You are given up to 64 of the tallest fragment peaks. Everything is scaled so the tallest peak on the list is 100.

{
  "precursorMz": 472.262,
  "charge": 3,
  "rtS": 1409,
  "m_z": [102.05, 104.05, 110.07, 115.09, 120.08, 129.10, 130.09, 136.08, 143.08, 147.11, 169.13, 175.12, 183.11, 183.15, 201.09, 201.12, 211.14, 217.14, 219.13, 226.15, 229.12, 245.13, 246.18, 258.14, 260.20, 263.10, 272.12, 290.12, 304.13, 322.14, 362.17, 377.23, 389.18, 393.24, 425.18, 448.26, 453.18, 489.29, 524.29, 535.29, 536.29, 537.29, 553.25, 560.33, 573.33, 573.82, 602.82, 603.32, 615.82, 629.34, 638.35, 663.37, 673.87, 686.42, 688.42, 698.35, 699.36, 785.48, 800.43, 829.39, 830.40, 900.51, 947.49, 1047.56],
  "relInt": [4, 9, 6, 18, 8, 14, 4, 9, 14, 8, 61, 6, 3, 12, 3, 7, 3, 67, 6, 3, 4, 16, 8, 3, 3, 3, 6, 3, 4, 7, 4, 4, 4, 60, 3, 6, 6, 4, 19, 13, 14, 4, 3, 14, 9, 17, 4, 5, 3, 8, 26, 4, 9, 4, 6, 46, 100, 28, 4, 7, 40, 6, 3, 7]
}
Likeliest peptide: PLSAVFHTSSLQK
Match probability: 0.90
Lower-ranked matches: n/a
Modified residues: none
Elemental formula: C64H103N17O19
Matched intensity: 10%
Bond coverage: 5 of 12
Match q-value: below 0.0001
From protein: Aminoglycoside phosphotransferase (Amuc_2100, B2UPN1)
Location: 2-14
Taxon: Akkermansia muciniphila
Observed mass: 1413.764 Da
Matched peaks:
  147.11 y1
  663.37 y6
  800.43 y7
  947.49 y8
  602.82 y11^2
  211.14 b2
  129.10 y1-H2O
  130.09 y1-NH3
  258.14 y2-NH3
  183.15 a2
  110.07 Imm-H
  120.08 Imm-F
  603.32 y11^2 iso1
Probably co-isolated: AAEVFDPKAWKR/3 at m/z 473.26, with b2 143.08, y1 175.12, b3 272.12, y3 489.29, y4 560.33, y5 688.42, y6 785.48, y7 900.51

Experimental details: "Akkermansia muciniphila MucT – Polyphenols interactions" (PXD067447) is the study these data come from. The biological material was derived from Akkermansia muciniphila ATCC BAA-835. Experimental condition: strain: MucT (ATCC BAA-835); material: cells; medium: basal medium; treatment: vehicle control; time: 12 h. Proteolytic enzyme: trypsin. The instrument in this experiment was Orbitrap Exploris 480; ions were fragmented by HCD.